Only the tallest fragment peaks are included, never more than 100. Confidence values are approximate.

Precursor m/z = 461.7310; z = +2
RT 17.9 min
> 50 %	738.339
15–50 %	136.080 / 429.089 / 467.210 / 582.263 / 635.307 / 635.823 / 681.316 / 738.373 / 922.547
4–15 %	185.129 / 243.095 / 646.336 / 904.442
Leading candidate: ALGVDYER
Chance of being right: 0.99
Intensity explained: 48%
Cleavages seen: 4 of 7
Order taken from the database: A1-L2, Y6-R8
Assigned peaks:
738.339,y6
582.263,y4
467.210,y3
681.316,y5
185.129,b2

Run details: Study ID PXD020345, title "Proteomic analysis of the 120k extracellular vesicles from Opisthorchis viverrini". The biological source of the sample is Opisthorchis viverrini. Proteins were digested with trypsin. Acquired on TripleTOF 6600.